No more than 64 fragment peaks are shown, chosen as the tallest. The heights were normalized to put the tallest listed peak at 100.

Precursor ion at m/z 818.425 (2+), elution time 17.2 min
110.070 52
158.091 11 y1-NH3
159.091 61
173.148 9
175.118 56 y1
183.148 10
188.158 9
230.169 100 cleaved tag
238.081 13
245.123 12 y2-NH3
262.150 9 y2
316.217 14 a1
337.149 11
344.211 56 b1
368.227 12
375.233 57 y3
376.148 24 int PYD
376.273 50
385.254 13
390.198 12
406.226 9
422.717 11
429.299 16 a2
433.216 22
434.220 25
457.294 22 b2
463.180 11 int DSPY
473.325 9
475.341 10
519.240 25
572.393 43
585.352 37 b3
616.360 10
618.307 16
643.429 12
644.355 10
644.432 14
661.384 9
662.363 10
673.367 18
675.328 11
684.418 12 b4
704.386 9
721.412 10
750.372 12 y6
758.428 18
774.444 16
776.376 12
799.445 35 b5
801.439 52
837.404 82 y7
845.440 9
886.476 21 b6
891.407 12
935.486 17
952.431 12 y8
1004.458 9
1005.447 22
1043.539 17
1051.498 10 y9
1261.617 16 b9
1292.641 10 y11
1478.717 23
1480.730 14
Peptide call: (+229.16)-NIQVDSPYDISR
Confidence: very strong, 99%
Other candidates: -
Elemental formula: C68[13C]4H115N18[15N]O24
Theoretical neutral mass: 1634.8467 Da
Intensity explained: 46%
Backbone bonds with an ion: 9 of 11
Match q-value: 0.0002
Probable second peptide in the scan: (+229.16)-C(+57.02)EVGTNNWVQC(+57.02)NDAPVK(+229.16), charge 3, m/z 817.07; its peaks: 376.273: y1, 475.341: y2, 519.240: b2, 572.393: y3, 618.307: b3, 643.429: y4, 675.328: b4, 776.376: b5, 1004.458: b7

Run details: enzyme=trypsin. Acquired with HCD fragmentation.